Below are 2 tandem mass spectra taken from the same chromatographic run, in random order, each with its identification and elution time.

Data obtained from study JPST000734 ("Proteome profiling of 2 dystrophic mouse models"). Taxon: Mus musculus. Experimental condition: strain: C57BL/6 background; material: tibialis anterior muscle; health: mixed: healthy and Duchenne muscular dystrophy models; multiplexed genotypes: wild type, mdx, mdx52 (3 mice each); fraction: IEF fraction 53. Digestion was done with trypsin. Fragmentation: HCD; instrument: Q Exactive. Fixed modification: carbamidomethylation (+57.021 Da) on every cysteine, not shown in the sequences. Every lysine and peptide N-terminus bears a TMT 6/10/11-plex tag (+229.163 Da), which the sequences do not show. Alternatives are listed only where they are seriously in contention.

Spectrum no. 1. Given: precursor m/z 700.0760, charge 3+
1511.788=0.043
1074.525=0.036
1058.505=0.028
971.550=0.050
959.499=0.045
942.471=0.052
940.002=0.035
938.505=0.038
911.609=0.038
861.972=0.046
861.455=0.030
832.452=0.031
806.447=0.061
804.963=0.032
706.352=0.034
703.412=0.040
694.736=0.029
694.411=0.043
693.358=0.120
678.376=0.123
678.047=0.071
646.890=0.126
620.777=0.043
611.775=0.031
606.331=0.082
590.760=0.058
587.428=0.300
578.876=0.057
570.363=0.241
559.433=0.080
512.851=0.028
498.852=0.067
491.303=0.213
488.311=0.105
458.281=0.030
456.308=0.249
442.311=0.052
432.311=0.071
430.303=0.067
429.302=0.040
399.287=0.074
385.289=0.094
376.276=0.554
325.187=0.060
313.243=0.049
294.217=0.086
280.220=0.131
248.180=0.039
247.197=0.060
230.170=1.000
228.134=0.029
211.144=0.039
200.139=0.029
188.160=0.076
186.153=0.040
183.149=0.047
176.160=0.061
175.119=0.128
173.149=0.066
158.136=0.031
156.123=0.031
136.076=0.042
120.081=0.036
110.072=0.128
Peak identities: 110.07 [H immonium], 183.15 [int. PL-CO], 200.14 [int. LN-CO], 211.14 [int. PL], 228.13 [int. LN], 230.17 [intact tag], 294.22 [b1 2+], 325.19 [int. PLN], 376.28 [y1], 399.29 [b3 2+], 456.31 [b4 2+], 491.30 [y2], 512.85 [b5 2+], 559.43 [a1], 570.36 [b6 2+], 587.43 [b1], 606.33 [y3], 646.89 [b7 2+], 693.36 [y4], 706.35 [int. PLNIDH(ox)], 806.45 [y5], 861.97 [b11 2+], 911.61 [b4], 942.47 [y6-NH3], 959.50 [y6], 1074.53 [y7], 1511.79 [y11]
Top hit: KPLNIDH(ox)LSDDK 90%
tR = 41.3 min

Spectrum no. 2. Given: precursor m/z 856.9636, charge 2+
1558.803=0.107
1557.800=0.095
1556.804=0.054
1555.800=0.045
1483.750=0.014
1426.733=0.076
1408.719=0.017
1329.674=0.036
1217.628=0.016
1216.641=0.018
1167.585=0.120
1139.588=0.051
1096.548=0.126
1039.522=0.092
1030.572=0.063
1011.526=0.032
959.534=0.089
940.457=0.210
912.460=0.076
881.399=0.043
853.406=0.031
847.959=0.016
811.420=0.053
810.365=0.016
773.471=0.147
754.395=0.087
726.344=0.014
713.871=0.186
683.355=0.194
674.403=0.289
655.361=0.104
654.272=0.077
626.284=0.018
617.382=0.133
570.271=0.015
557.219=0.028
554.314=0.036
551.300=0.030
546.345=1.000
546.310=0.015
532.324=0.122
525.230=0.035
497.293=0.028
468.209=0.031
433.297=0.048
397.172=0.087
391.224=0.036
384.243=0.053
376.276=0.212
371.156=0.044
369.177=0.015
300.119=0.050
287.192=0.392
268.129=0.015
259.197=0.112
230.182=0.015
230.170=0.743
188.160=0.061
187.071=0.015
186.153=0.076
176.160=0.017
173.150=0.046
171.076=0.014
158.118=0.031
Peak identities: 171.08 [int. P(ox)G], 187.07 [int. GE], 230.17 [intact tag], 259.20 [a1], 268.13 [int. PP(ox)G], 287.19 [b1], 300.12 [int. P(ox)GE], 371.16 [int. P(ox)GEA], 376.28 [y1], 384.24 [b2], 397.17 [int. PP(ox)GE], 433.30 [y2], 468.21 [int. PP(ox)GEA], 497.29 [b3], 525.23 [int. PP(ox)GEAG], 546.35 [y3], 554.31 [b4], 557.22 [int. P(ox)GEAGE], 617.38 [y4], 655.36 [a5], 674.40 [y5], 683.36 [b5], 713.87 [y13 2+], 754.40 [b6], 773.47 [y6], 811.42 [b7], 847.96 [precursor-H2O 2+], 912.46 [a8], 940.46 [b8], 959.53 [y8], 1011.53 [a9], 1030.57 [y9], 1039.52 [b9], 1096.55 [b10], 1139.59 [a11], 1167.59 [b11], 1216.64 [y11], 1329.67 [y12], 1408.72 [y13-H2O], 1426.73 [y13]
Top hit: GPP(ox)GEAGEVGAP(ox)GK 90%
tR = 24.3 min